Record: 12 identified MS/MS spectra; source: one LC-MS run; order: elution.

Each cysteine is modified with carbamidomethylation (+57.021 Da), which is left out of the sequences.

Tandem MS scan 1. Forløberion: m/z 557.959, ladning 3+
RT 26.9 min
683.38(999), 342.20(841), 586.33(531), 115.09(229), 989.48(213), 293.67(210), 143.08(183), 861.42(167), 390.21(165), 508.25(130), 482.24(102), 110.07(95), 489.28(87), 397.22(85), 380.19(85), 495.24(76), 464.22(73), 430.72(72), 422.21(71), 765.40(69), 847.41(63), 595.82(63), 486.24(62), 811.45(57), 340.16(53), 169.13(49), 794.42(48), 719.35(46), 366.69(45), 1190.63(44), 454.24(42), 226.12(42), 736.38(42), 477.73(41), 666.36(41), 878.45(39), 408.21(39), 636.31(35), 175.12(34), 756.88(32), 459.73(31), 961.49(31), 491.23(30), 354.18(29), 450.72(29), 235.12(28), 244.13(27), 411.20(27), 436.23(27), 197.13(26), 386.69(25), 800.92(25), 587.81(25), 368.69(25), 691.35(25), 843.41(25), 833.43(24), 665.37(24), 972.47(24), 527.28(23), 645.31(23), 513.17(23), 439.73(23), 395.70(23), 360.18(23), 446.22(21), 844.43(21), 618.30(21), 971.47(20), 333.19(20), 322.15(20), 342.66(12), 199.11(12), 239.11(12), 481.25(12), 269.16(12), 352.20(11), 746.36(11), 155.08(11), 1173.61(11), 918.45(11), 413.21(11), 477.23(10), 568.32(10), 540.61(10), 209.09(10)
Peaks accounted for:
175.12	y1
333.19	y3
390.21	y4
489.28	y5
586.33	y6
293.67	y6²⁺
683.38	y7
342.20	y7²⁺
811.45	y8
1190.63	y12
595.82	y12²⁺
765.40	y15²⁺
800.92	y16²⁺
143.08	b2
244.13	b3
482.24	b5
636.31	b7
861.42	b9
989.48	b10
495.24	b10²⁺
568.32	y6-H2O
665.37	y7-H2O
666.36	y7-NH3
794.42	y8-NH3
397.22	y8-H2O²⁺
1173.61	y12-NH3
756.88	y15-NH3²⁺
226.12	b3-H2O
464.22	b5-H2O
618.30	b7-H2O
843.41	b9-H2O
422.21	b9-H2O²⁺
971.47	b10-H2O
486.24	b10-H2O²⁺
115.09	a2
454.24	a5
833.43	a9
961.49	a10
155.08	int(PG)
169.13	int(PV-CO)
197.13	int(PV)
235.12	int(HP)
239.11	int(TH)
322.15	int(TTH-H2O)
340.16	int(TTH)
354.18	int(PQQ)
380.19	int(PGPQ)
411.20	int(ATTH)
508.25	int(PGPQQ)
110.07	H immonium
Best hit: AATTHPGPQQPPVGASR (0.99)
PTMs: none | Backbone bonds with an ion: 12 of 16

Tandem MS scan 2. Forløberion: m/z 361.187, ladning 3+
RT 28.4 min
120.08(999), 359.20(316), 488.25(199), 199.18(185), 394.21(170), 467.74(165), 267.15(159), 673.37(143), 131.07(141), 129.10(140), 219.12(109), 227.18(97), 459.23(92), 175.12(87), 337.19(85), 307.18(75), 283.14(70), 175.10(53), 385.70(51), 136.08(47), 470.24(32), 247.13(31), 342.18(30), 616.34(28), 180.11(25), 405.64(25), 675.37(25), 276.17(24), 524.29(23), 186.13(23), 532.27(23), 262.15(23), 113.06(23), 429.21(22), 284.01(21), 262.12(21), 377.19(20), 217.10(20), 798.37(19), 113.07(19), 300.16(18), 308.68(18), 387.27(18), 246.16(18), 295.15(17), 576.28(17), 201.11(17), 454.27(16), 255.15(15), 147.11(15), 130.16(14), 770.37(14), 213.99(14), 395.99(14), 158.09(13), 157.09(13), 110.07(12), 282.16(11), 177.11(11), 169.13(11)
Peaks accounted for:
175.12	y1
262.15	y2
359.20	y3
180.11	y3²⁺
488.25	y4
616.34	y5
308.68	y5²⁺
673.37	y6
337.19	y6²⁺
394.21	y7²⁺
467.74	y8²⁺
295.15	b2
158.09	y1-NH3
342.18	y3-NH3
470.24	y4-H2O
300.16	y5-NH3²⁺
385.70	y7-NH3²⁺
459.23	y8-NH3²⁺
267.15	a2
186.13	int(GK)
262.12	int(FN)
429.21	int(NGKE)
120.08	F immonium
Best hit: FFNGKEPSR (0.99)
PTMs: none | Backbone bonds with an ion: 8 of 8

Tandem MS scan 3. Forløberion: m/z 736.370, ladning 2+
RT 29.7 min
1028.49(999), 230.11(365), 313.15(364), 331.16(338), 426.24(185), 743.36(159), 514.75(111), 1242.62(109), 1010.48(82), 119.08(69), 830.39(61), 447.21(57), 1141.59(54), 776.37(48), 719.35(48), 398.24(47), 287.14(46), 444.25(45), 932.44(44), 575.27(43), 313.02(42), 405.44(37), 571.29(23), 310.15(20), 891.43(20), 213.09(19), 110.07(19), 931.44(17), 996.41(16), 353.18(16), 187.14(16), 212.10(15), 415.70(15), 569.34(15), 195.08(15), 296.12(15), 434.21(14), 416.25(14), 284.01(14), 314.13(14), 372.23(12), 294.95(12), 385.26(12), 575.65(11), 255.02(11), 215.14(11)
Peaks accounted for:
310.15	y3
447.21	y4
575.27	y6
743.36	y8
830.39	y9
415.70	y9²⁺
931.44	y10
1028.49	y11
514.75	y11²⁺
1141.59	y12
571.29	y12²⁺
1242.62	y13
230.11	b2
331.16	b3
444.25	b4
1010.48	y11-H2O
212.10	b2-H2O
213.09	b2-NH3
313.15	b3-H2O
426.24	b4-H2O
416.25	a4
187.14	int(TL-CO)
215.14	int(TL)
434.21	int(PAGAH)
110.07	H immonium
Best hit: TQTLPTSPAGAHGPH (0.99)
PTMs: none | Backbone bonds with an ion: 9 of 14

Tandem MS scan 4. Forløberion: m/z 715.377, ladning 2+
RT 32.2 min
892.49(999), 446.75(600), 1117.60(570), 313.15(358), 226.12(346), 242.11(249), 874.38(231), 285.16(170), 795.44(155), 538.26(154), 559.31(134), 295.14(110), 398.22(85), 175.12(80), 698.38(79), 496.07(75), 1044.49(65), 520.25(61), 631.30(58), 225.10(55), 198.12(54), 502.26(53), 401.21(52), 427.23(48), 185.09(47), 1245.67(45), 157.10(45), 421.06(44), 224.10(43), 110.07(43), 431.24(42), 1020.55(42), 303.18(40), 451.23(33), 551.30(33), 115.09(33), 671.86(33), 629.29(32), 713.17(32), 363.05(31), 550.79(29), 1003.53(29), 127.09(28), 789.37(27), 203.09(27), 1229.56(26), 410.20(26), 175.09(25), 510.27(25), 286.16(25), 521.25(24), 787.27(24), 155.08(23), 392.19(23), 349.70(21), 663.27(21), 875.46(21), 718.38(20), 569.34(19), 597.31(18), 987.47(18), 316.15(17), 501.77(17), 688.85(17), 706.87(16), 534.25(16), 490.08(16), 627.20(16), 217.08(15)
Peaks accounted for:
175.12	y1
401.21	y3
502.26	y4
698.38	y6
795.44	y7
398.22	y7²⁺
892.49	y8
446.75	y8²⁺
1020.55	y9
1117.60	y10
559.31	y10²⁺
1245.67	y12
671.86	y13²⁺
185.09	b2
242.11	b3
313.15	b4
410.20	b5
538.26	b6
875.46	y8-NH3
1003.53	y9-NH3
501.77	y9-H2O²⁺
550.79	y10-NH3²⁺
224.10	b3-H2O
295.14	b4-H2O
392.19	b5-H2O
520.25	b6-H2O
157.10	a2
285.16	a4
510.27	a6
706.87	precursor-NH3²⁺
127.09	int(PG-CO)
155.08	int(PG)
198.12	int(PQ-CO)
226.12	int(PQ)
451.23	int(PGAPQ)
551.30	y10-NH3²⁺+i
Best hit: SPGAPQPPPVTPER (0.99)
PTMs: none | Backbone bonds with an ion: 11 of 13

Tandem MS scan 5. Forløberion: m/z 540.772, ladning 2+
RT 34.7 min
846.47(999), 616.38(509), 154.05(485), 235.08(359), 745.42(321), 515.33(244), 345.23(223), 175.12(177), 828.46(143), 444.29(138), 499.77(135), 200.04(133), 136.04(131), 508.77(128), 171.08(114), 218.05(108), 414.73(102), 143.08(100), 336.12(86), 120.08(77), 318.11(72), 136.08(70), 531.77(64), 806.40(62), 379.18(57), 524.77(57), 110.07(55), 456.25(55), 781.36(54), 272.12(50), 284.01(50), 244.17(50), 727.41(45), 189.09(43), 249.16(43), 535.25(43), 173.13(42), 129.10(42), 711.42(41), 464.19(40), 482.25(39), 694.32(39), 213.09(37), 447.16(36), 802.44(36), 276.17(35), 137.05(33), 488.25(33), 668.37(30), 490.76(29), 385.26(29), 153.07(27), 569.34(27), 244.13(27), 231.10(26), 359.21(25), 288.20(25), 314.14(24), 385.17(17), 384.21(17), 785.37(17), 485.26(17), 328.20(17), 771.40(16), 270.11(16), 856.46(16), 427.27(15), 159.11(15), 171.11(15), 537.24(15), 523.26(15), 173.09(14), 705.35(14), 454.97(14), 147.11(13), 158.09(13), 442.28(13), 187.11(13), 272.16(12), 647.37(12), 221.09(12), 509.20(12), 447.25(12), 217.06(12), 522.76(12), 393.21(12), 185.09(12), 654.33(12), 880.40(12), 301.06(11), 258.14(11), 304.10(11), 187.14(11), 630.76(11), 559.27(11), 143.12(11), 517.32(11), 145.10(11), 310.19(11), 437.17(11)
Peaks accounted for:
175.12	y1
288.20	y2
345.23	y3
444.29	y4
515.33	y5
616.38	y6
745.42	y7
846.47	y8
235.08	b2
336.12	b3
158.09	y1-NH3
328.20	y3-NH3
427.27	y4-NH3
727.41	y7-H2O
828.46	y8-H2O
414.73	y8-H2O²⁺
488.25	y9-H2O²⁺
171.08	b2-CH4SO
217.06	b2-H2O
272.12	b3-CH4SO
318.11	b3-H2O
447.16	b4-H2O
508.77	precursor-CH4SO²⁺
531.77	precursor-H2O²⁺
143.12	int(AV-CO)
145.10	int(TA-CO)
171.11	int(AV)
173.09	int(TA)
213.09	int(TE-H2O)
231.10	int(TE)
272.16	int(TAV)
Best hit: SM[Oxidation]TETAVGIR (0.99)
PTMs: oxidation on M2 | Backbone bonds with an ion: 8 of 9

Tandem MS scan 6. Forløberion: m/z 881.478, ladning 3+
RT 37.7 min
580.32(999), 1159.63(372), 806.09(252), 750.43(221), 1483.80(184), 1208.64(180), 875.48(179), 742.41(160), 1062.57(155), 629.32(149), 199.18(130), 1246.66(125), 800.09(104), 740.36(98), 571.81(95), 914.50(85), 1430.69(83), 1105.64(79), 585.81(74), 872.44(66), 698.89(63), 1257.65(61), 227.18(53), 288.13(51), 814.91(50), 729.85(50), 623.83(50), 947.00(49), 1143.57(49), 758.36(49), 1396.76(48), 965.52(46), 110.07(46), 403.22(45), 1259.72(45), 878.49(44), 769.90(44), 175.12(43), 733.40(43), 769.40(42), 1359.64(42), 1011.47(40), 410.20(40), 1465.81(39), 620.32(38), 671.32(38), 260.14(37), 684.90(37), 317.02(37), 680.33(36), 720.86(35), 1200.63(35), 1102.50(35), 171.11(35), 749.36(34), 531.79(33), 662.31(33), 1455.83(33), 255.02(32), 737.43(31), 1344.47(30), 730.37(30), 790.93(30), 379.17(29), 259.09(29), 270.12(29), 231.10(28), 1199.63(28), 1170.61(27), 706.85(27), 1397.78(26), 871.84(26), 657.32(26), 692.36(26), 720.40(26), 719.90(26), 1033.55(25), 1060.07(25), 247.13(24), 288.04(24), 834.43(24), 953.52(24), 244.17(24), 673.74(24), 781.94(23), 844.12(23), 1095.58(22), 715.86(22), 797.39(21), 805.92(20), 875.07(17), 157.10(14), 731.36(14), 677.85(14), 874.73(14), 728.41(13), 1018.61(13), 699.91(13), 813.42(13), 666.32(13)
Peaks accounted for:
175.12	y1
750.43	y8
878.49	y10
965.52	y11
1062.57	y12
531.79	y12²⁺
1159.63	y13
580.32	y13²⁺
1246.66	y14
623.83	y14²⁺
692.36	y15²⁺
769.40	y17²⁺
953.52	y21²⁺
1060.07	y23²⁺
1095.58	y24²⁺
1208.64	y26²⁺
806.09	y26³⁺
227.18	b2
737.43	b7
1018.61	b10
1105.64	b11
1259.72	b13
1396.76	b14
698.89	b14²⁺
1483.80	b15
742.41	b15²⁺
790.93	b16²⁺
947.00	b20²⁺
733.40	y8-NH3
571.81	y13-NH3²⁺
1199.63	y26-H2O²⁺
720.40	b7-NH3
1465.81	b15-H2O
781.94	b16-H2O²⁺
199.18	a2
875.48	precursor-H2O³⁺
157.10	int(GV)
379.17	int(SPGH)
410.20	int(PPSGA)
110.07	H immonium
Best hit: LLPEAGRPALSPGHSPPSGAPGPPAGVR (0.99)
PTMs: none | Backbone bonds with an ion: 14 of 27

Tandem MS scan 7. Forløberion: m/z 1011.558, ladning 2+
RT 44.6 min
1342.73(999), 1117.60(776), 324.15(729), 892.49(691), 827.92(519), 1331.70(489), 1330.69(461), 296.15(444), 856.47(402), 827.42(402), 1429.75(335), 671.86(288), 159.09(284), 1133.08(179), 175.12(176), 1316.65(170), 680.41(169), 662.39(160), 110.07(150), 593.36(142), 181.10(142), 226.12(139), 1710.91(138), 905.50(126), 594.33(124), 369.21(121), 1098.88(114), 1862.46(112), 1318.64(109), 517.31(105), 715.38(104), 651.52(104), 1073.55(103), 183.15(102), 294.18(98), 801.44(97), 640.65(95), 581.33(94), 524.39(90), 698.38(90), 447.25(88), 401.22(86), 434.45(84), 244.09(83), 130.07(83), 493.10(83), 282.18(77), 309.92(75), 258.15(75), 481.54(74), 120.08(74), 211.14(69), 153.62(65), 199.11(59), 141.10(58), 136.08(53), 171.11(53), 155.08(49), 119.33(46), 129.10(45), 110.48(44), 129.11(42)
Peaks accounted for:
175.12	y1
401.22	y3
698.38	y6
892.49	y8
1117.60	y10
1342.73	y13
671.86	y13²⁺
1429.75	y14
715.38	y14²⁺
1710.91	y17
199.11	b2
593.36	b6
680.41	b7
905.50	b10
181.10	b2-H2O
294.18	b3-H2O
662.39	b7-H2O
171.11	a2
226.12	int(PGA)
369.21	int(PLAS)
Best hit: PTLPLASPGAPQPPPVTPER (0.90)
PTMs: none | Backbone bonds with an ion: 9 of 19

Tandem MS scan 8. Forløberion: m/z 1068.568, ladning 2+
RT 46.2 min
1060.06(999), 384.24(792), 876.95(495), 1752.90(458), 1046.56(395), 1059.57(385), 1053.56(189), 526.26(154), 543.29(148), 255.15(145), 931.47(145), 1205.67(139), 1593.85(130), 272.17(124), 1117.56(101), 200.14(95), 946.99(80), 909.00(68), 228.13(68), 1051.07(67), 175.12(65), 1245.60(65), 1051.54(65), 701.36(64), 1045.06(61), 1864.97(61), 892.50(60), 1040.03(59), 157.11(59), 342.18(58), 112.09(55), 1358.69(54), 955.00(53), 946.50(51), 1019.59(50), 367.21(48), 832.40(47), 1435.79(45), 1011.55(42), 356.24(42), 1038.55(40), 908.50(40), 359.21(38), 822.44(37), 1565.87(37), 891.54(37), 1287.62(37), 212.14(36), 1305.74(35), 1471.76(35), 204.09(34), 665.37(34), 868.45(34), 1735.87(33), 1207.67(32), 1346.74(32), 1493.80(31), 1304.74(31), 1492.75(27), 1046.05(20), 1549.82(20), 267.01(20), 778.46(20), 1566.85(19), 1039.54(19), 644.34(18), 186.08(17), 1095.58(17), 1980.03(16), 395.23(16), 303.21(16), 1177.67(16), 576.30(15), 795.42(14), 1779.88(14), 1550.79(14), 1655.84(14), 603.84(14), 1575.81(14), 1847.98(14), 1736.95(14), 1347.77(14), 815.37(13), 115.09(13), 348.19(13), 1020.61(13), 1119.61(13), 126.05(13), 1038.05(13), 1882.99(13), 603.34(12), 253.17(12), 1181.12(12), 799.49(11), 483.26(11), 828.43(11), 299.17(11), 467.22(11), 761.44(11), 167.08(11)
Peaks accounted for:
175.12	y1
272.17	y2
359.21	y3
543.29	y5
644.34	y6
701.36	y7
832.40	y8
931.47	y9
1245.60	y12
1358.69	y13
1471.76	y14
1655.84	y16
828.43	y16²⁺
1752.90	y17
876.95	y17²⁺
955.00	y18²⁺
1011.55	y19²⁺
228.13	b2
384.24	b3
665.37	b6
778.46	b7
891.54	b8
1019.59	b9
1205.67	b11
603.34	b11²⁺
1304.74	b12
1435.79	b13
1593.85	b15
1864.97	b18
157.11	y1-H2O
255.15	y2-NH3
342.18	y3-NH3
526.26	y5-NH3
815.37	y8-NH3
1735.87	y17-NH3
868.45	y17-NH3²⁺
946.50	y18-NH3²⁺
367.21	b3-NH3
761.44	b7-NH3
200.14	a2
356.24	a3
1177.67	a11
1059.57	precursor-H2O²⁺
1060.06	precursor-NH3²⁺
299.17	int(LQG)
395.23	int(PPSL)
112.09	R-NH3 immonium
603.84	b11²⁺+i
946.99	y18-NH3²⁺+i
1305.74	b12+i
Best hit: NLRPPSLLQGEVMGTPSSPR (0.99)
PTMs: none | Backbone bonds with an ion: 16 of 19

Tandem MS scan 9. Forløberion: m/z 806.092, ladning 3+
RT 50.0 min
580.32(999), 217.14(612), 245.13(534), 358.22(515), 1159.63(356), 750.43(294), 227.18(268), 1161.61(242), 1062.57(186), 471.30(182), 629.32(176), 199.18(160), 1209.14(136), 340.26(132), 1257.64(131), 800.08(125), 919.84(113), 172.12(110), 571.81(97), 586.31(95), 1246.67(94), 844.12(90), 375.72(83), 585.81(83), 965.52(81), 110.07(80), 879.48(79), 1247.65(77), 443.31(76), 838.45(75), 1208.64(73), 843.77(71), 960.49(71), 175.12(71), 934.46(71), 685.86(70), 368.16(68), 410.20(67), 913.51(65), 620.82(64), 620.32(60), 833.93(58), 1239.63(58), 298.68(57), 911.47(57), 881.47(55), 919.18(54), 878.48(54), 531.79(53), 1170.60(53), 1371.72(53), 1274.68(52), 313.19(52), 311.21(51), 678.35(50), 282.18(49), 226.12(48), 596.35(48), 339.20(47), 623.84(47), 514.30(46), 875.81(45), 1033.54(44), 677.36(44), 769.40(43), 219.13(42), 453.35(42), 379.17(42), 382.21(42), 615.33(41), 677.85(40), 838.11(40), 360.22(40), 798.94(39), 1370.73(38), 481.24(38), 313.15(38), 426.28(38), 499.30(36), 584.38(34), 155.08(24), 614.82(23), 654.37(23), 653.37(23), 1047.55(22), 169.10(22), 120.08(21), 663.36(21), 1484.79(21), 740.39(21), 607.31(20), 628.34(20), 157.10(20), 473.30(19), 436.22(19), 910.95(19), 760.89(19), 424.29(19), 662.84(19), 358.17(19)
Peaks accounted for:
175.12	y1
499.30	y5
596.35	y6
298.68	y6²⁺
653.37	y7
750.43	y8
375.72	y8²⁺
878.48	y10
965.52	y11
1062.57	y12
531.79	y12²⁺
1159.63	y13
580.32	y13²⁺
1246.67	y14
623.84	y14²⁺
769.40	y17²⁺
879.48	b9
1033.54	b11
1170.60	b12
585.81	b12²⁺
1257.64	b13
629.32	b13²⁺
677.85	b14²⁺
833.93	b18²⁺
910.95	b20²⁺
571.81	y13-NH3²⁺
614.82	y14-H2O²⁺
615.33	y14-NH3²⁺
1239.63	b13-H2O
620.32	b13-H2O²⁺
620.82	b13-NH3²⁺
760.89	b16-H2O²⁺
800.08	precursor-H2O³⁺
155.08	int(PG)
157.10	int(GV)
169.10	int(PA)
226.12	int(GAP)
282.18	int(PAL)
313.15	int(PSGA)
379.17	int(SPGH)
410.20	int(PPSGA)
110.07	H immonium
586.31	b12²⁺+i
678.35	b14²⁺+i
Best hit: PEAGRPALSPGHSPPSGAPGPPAGVR (0.90)
PTMs: none | Backbone bonds with an ion: 12 of 25

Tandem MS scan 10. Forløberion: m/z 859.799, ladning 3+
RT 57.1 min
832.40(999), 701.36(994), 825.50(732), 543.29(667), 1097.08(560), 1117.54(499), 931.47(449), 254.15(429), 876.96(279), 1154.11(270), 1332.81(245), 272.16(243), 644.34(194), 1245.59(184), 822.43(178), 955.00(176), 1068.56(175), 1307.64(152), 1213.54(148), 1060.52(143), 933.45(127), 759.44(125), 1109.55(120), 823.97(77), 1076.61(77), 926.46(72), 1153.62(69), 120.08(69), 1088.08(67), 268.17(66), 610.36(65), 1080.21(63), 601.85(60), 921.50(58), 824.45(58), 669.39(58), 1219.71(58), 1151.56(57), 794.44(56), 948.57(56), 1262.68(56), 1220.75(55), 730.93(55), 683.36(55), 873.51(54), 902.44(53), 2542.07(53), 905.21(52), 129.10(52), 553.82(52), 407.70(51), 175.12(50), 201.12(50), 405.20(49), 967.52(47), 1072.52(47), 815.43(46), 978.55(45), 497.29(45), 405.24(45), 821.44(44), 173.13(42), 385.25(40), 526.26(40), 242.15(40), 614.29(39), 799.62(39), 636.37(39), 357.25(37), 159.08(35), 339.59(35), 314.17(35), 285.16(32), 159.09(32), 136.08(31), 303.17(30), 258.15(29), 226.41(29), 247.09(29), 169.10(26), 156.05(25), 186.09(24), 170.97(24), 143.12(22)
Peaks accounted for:
175.12	y1
543.29	y5
644.34	y6
701.36	y7
832.40	y8
931.47	y9
1060.52	y10
1117.54	y11
1245.59	y12
876.96	y17²⁺
955.00	y18²⁺
1068.56	y20²⁺
1097.08	y21²⁺
159.08	b2
272.16	b3
385.25	b4
669.39	b7
825.50	b8
553.82	b11²⁺
1219.71	b12
610.36	b12²⁺
1332.81	b13
730.93	b14²⁺
759.44	b15²⁺
823.97	b16²⁺
873.51	b17²⁺
967.52	b19²⁺
1153.62	b23²⁺
526.26	y5-NH3
683.36	y7-H2O
407.70	y8-H2O²⁺
614.29	y12-H2O²⁺
1088.08	y21-H2O²⁺
254.15	b3-H2O
601.85	b12-NH3²⁺
357.25	a4
173.13	int(SL-CO)
186.09	int(QG)
201.12	int(SL)
242.15	int(LQ)
285.16	int(LGN)
636.37	int(PPSLLQ)
Best hit: ASLLGNLRPPSLLQGEVMGTPSSPR (0.99)
PTMs: none | Backbone bonds with an ion: 18 of 24

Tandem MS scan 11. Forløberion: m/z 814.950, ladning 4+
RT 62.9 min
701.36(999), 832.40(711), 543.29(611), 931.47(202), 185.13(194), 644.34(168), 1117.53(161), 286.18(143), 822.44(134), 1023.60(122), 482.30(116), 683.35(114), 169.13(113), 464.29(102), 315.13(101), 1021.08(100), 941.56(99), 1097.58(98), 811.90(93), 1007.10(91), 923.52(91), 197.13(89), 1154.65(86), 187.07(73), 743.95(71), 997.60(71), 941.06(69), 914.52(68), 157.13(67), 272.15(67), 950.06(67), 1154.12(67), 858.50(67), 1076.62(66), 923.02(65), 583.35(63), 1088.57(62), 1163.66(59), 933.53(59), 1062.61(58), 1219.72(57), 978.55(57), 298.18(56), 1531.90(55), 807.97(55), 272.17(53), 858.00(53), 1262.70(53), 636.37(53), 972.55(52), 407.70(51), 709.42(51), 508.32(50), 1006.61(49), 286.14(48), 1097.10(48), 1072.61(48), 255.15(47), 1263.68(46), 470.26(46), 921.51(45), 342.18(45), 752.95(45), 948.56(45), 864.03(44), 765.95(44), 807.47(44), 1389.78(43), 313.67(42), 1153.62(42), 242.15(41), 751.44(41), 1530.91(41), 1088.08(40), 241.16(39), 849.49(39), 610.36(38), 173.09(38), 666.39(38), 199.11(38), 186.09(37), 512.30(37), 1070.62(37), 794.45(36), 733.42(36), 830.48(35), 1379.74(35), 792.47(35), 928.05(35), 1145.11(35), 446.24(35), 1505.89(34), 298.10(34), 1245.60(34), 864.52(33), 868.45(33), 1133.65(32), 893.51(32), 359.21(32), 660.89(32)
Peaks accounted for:
272.17	y2
359.21	y3
446.24	y4
543.29	y5
272.15	y5²⁺
644.34	y6
701.36	y7
832.40	y8
931.47	y9
1117.53	y11
1245.60	y12
1153.62	y22²⁺
185.13	b2
286.18	b3
482.30	b5
751.44	b8
752.95	b15²⁺
893.51	b18²⁺
950.06	b19²⁺
1006.61	b20²⁺
1163.66	b23²⁺
255.15	y2-NH3
342.18	y3-NH3
313.67	y6-H2O²⁺
683.35	y7-H2O
407.70	y8-H2O²⁺
1088.08	y21-H2O²⁺
1088.57	y21-NH3²⁺
1145.11	y22-NH3²⁺
1379.74	y27-NH3²⁺
464.29	b5-H2O
733.42	b8-H2O
743.95	b15-H2O²⁺
792.47	b16-H2O²⁺
941.06	b19-H2O²⁺
997.60	b20-H2O²⁺
157.13	a2
169.13	int(PV-CO)
173.09	int(AT)
186.09	int(QG)
187.07	int(GE)
197.13	int(PV)
199.11	int(TP)
242.15	int(LQ)
286.14	int(GEV)
298.18	int(TPV)
315.13	int(QGE)
470.26	int(PTASL)
508.32	int(PPSLL)
583.35	int(PTASLL)
636.37	int(PPSLLQ)
941.56	b19-H2O²⁺+i
1007.10	b20²⁺+i
1154.12	y22²⁺+i
Best hit: LATPVPTASLLGNLRPPSLLQGEVMGTPSSPR (0.99)
PTMs: none | Backbone bonds with an ion: 18 of 31

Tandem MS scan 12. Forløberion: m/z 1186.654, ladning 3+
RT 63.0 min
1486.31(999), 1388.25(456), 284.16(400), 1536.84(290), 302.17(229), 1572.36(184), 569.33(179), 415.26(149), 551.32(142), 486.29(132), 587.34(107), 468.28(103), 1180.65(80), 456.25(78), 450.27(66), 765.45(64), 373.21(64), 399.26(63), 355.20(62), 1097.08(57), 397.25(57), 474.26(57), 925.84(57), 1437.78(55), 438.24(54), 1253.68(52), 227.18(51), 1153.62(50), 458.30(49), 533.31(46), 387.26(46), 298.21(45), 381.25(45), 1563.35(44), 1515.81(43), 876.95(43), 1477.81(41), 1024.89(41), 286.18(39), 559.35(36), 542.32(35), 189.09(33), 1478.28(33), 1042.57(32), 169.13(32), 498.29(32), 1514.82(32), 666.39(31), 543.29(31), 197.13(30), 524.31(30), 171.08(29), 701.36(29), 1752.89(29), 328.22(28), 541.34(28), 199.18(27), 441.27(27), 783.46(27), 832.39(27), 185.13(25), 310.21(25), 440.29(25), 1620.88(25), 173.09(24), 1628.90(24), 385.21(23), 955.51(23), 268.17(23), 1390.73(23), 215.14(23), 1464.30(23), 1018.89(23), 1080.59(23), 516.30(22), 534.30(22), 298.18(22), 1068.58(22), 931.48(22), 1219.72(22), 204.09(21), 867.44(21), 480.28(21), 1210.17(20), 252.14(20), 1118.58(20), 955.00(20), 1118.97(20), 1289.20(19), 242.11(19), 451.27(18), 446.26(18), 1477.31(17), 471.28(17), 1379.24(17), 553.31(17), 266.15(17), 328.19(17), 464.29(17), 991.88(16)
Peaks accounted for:
543.29	y5
701.36	y7
832.39	y8
931.48	y9
1752.89	y17
876.95	y17²⁺
955.00	y18²⁺
1068.58	y20²⁺
1097.08	y21²⁺
1153.62	y22²⁺
1210.17	y23²⁺
1253.68	y24²⁺
1289.20	y25²⁺
1388.25	y27²⁺
1437.78	y28²⁺
1486.31	y29²⁺
1572.36	y31²⁺
1628.90	y32²⁺
189.09	b2
302.17	b3
415.26	b4
486.29	b5
587.34	b6
783.46	b8
1379.24	y27-H2O²⁺
1477.31	y29-H2O²⁺
1477.81	y29-NH3²⁺
1563.35	y31-H2O²⁺
171.08	b2-H2O
284.16	b3-H2O
397.25	b4-H2O
468.28	b5-H2O
569.33	b6-H2O
666.39	b7-H2O
765.45	b8-H2O
387.26	a4
458.30	a5
559.35	a6
1180.65	precursor-H2O³⁺
169.13	int(PV-CO)
173.09	int(AT)
185.13	int(LA)
197.13	int(PV)
199.18	int(LL-CO)
215.14	int(TL)
227.18	int(LL)
268.17	int(LAT-H2O)
286.18	int(LAT)
298.18	int(TPV)
298.21	int(LLA)
310.21	int(TLL-H2O)
328.22	int(TLL)
373.21	int(TASL)
399.26	int(TLLA)
Best hit: STLLATPVPTASLLGNLRPPSLLQGEVMGTPSSPR (0.99)
PTMs: none | Backbone bonds with an ion: 19 of 34

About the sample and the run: The origin of the sample is Homo sapiens. The fragmentation method was HCD.